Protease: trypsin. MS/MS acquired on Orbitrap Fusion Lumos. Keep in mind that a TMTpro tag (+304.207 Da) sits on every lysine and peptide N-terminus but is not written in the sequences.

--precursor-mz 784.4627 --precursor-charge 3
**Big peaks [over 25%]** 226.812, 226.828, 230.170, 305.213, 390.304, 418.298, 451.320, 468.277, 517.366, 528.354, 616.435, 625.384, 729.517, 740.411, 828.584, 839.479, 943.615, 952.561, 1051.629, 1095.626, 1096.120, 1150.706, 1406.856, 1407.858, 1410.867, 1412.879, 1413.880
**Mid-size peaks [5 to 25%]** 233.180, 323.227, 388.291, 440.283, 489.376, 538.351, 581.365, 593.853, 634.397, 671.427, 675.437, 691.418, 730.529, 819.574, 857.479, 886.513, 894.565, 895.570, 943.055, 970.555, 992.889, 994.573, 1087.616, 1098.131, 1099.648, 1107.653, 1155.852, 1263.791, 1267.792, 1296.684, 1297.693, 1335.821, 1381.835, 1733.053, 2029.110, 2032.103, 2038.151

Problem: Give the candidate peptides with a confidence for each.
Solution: YIFELNPDHVLVKR, probability 99%

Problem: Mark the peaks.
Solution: y6^2+ (528.354), y8-H2O^2+ (625.384), y5-NH3^2+ (451.320), b5-H2O (952.561), tag ion (305.213), b4-H2O (839.479), b1 (468.277), b4 (857.479), y8 (1267.792), y8^2+ (634.397), b2 (581.365), b5 (970.555), y9 (1381.835), y4 (819.574), y9^2+ (691.418), a1 (440.283), b8 isotope (1297.693), b8 (1296.684)
Probable co-eluting peptide: LVVLVDSSK, charge 2, m/z 784.50; its peaks: b2 (517.366), y2 (538.351), b3 (616.435), y4 (740.411), b6 (943.615), y7 (1051.629), y8 (1150.706)